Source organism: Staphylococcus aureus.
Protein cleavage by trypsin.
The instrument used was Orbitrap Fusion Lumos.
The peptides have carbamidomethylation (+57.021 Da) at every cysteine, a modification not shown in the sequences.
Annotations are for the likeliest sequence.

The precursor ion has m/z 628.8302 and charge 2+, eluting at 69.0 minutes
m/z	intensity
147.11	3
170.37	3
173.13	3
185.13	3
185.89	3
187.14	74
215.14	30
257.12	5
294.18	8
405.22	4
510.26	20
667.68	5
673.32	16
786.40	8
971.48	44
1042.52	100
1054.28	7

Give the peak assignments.
| m/z | ion |
|---|---|
| 1042.52 | y9 |
| 187.14 | a2 |
| 971.48 | y8 |
| 215.14 | b2 |
| 510.26 | y4 |
| 673.32 | y5 |
| 294.18 | y2 |
| 786.40 | y6 |
| 257.12 | internal AGQ |
| 405.22 | y3-H2O |
| 185.13 | internal LA |
| 147.11 | y1 |

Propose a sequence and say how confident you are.
TLAGQLYSEFK
Certainty: 99%
Not ruled out: -

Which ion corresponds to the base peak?
The identity of the m/z 1042.52 peak is y9: the last 9 residues (AGQLYSEFK), charge 1+.

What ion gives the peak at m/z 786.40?
m/z 786.40, ion y6, the last 6 residues (LYSEFK), charge 1+.